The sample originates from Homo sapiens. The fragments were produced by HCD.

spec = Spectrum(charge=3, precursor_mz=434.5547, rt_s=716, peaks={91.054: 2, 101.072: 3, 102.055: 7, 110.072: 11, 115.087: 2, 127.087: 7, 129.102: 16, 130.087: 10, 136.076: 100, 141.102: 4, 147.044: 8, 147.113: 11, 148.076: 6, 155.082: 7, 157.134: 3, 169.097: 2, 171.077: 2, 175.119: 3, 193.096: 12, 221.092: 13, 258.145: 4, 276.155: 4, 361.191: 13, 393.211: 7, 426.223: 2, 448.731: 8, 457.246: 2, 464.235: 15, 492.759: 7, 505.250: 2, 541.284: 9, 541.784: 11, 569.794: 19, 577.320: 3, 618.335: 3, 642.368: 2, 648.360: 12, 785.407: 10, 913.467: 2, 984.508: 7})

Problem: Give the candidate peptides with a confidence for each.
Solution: YGPAQHAISTEK (0.99)

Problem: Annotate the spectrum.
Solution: 147.113 [y1], 276.155 [y2], 464.235 [y4], 577.320 [y5], 648.360 [y6], 785.407 [y7], 393.211 [y7^2], 913.467 [y8], 457.246 [y8^2], 984.508 [y9], 492.759 [y9^2], 541.284 [y10^2], 361.191 [y10^3], 569.794 [y11^2], 221.092 [b2], 129.102 [y1-18], 130.087 [y1-17], 258.145 [y2-18], 448.731 [y8-17^2], 193.096 [a2], 127.087 [int(GP-28)], 141.102 [int(PA-28)], 155.082 [int(GP)], 169.097 [int(PA)], 505.250 [int(PAQHA)], 618.335 [int(PAQHAI)], 101.072 [immonium Q], 102.055 [immonium E], 110.072 [immonium H], 136.076 [immonium Y], 541.784 [y10^2+i]